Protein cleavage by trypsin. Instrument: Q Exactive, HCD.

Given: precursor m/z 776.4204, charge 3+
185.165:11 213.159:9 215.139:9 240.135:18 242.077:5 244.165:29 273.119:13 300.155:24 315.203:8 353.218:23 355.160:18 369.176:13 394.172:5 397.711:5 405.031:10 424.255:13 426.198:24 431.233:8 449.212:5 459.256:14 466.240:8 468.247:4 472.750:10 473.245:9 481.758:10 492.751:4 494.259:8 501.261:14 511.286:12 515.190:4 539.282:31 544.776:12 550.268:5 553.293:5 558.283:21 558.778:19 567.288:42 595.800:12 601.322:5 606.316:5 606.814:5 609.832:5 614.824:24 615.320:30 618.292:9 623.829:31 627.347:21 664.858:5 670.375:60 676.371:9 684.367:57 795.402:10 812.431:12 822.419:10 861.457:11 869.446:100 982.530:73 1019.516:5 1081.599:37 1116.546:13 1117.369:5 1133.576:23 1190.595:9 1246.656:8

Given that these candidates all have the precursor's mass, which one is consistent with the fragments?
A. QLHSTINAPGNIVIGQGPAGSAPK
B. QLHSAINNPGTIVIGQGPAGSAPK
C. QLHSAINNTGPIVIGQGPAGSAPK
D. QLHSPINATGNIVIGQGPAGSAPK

Answer: D

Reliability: near certain
Explained peaks: 869.45 y10, 982.53 y11, 684.37 y8, 567.29 b11(2+), 1081.60 y12, 623.83 b12(2+), 615.32 b12-17(2+), 244.17 y2, 614.82 b12-18(2+), 1133.58 b11, 558.28 b11-18(2+), 627.35 y7, 558.78 b11-17(2+), 459.26 y5, 501.26 b10-18(2+), 273.12 TGN internal, 1116.55 b11-17, 812.43 y9, 861.46 b8, 185.17 IV-28 internal, 795.40 y9-17, 472.75 b9-18(2+), 481.76 b9(2+), 676.37 b6, 473.25 b9-17(2+), 213.16 IV internal, 431.23 b8(2+), 1246.66 b12, 466.24 b4, 315.20 y3, 397.71 y9-18(2+), 664.86 b13-17(2+), 1019.52 b10, 449.21 b4-17